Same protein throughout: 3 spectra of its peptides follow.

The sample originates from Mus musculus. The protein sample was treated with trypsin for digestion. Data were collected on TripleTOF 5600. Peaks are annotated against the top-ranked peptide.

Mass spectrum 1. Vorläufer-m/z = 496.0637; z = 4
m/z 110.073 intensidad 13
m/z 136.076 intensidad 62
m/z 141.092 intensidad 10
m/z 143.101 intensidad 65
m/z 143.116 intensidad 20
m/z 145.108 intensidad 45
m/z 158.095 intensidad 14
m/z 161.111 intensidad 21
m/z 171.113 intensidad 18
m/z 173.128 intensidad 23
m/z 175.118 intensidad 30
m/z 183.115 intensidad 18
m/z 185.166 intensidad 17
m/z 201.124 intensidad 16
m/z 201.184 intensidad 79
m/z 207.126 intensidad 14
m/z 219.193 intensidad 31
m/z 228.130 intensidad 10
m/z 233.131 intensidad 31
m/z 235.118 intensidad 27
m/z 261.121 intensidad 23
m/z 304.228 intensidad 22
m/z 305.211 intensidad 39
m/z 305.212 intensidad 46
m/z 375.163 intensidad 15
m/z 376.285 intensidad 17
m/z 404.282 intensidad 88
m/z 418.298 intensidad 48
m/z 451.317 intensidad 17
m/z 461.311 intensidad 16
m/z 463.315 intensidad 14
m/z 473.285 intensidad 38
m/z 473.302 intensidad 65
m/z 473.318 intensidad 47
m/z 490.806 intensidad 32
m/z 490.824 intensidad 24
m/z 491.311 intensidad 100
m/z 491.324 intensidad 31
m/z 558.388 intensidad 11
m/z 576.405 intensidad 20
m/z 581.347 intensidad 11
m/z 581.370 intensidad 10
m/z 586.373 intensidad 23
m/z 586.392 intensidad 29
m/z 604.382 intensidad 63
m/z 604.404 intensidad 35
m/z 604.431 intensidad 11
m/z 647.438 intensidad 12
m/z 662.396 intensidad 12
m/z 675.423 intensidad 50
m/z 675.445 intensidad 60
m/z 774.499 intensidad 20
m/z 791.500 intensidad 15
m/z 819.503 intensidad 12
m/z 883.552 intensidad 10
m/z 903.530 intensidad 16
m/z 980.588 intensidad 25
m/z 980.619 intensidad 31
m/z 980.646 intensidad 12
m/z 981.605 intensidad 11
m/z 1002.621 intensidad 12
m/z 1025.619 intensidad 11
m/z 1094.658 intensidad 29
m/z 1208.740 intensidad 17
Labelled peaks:
491.311 → b2
404.282 → b1
473.302 → b2-H2O
604.382 → y7²⁺
136.076 → imm. Y
675.445 → b4
305.212 → tag ion
604.404 → b3
490.806 → y5²⁺
980.619 → y5
175.118 → y1
586.392 → b3-H2O
1094.658 → y6
576.405 → a3
774.499 → b5
376.285 → a1
375.163 → int. NPY
158.095 → y1-NH3
463.315 → a2
647.438 → a4
883.552 → y4
Best candidate: [iTRAQ8plex]-VSLAVLNPYIK[iTRAQ8plex]R (confident, 99%)

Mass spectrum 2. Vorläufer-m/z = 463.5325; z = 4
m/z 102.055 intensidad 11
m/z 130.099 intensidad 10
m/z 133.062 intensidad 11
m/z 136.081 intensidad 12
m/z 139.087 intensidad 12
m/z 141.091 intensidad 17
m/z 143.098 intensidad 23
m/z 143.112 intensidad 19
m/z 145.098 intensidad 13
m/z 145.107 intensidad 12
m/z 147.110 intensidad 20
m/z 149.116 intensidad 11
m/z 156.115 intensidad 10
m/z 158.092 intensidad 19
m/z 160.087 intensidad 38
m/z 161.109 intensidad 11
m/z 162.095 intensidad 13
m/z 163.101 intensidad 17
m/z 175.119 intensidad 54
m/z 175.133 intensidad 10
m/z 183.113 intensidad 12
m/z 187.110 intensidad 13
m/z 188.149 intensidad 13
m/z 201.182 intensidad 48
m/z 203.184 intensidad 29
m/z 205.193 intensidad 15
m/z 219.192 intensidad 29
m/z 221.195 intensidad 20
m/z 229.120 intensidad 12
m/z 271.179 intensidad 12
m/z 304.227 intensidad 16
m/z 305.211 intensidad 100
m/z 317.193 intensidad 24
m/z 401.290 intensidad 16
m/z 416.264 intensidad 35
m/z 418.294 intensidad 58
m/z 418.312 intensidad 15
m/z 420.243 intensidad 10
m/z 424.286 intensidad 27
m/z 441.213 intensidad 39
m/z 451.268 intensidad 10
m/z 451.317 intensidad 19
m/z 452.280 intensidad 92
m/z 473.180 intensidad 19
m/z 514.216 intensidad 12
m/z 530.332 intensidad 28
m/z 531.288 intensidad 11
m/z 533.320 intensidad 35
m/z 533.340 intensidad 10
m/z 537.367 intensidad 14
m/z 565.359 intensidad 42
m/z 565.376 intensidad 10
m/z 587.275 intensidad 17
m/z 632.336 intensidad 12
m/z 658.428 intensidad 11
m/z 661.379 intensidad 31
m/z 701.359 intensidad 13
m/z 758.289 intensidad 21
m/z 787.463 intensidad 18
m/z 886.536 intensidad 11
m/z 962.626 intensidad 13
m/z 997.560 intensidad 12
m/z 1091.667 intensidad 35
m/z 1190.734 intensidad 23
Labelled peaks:
305.211 → tag ion
418.294 → b1
175.119 → y1
533.320 → b2
1091.667 → y6
661.379 → b3
530.332 → y4
1190.734 → y7
158.092 → y1-NH3
962.626 → y5
271.179 → y2-NH3
102.055 → imm. E
Best candidate: [iTRAQ8plex]-LDQVEK[iTRAQ8plex]ELLR (confident, 99%)

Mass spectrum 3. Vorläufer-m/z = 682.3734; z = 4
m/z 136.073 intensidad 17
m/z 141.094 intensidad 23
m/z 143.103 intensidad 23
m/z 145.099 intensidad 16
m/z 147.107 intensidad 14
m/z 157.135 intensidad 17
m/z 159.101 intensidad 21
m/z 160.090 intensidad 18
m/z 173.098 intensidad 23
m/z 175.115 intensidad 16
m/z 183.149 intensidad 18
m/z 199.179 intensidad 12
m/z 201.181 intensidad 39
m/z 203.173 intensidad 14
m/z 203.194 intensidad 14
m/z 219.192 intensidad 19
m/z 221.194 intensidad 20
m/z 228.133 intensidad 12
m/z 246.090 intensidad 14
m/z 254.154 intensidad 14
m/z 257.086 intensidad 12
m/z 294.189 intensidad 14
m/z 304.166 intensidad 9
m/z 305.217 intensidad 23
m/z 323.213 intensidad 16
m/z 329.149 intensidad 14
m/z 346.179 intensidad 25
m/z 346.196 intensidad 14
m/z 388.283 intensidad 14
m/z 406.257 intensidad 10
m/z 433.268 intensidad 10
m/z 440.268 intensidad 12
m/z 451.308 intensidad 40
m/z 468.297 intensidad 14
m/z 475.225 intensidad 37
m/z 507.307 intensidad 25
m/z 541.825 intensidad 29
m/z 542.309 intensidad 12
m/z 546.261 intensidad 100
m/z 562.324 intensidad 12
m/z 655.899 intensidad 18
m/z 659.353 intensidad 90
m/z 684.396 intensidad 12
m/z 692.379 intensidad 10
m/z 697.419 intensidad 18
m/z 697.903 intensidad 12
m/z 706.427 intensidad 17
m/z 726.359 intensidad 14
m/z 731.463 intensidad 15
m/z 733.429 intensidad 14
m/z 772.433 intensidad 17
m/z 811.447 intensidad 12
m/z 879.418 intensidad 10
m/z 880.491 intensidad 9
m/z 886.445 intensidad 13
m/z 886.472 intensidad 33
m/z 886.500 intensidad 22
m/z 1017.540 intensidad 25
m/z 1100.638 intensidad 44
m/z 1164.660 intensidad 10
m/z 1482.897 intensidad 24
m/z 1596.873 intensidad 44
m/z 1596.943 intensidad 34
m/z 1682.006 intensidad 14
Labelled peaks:
546.261 → y5
659.353 → y6
1100.638 → b4
475.225 → y4
1596.943 → b9
886.472 → y8
541.825 → b4-H2O²⁺
346.179 → y3
507.307 → b3²⁺
1482.897 → b8
655.899 → b6²⁺
697.419 → b7-H2O²⁺
706.427 → b7²⁺
772.433 → y7
175.115 → y1
733.429 → b8-NH3²⁺
246.090 → int. MN
228.133 → int. NL
542.309 → b4-NH3²⁺
697.903 → b7-NH3²⁺
406.257 → a1
Best candidate: [iTRAQ8plex]-EK[iTRAQ8plex]FSPLTANLMNLLAENGR (fairly confident, 90%)

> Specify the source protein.
ATP synthase peripheral stalk subunit OSCP, mitochondrial (Atp5po, Q9DB20).

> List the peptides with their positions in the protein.
LDQVEKELLR (55-64), VSLAVLNPYIKR (74-85), EKFSPLTANLMNLLAENGR (99-117).

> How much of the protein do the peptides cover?
A total of 41 of 213 residues (19%).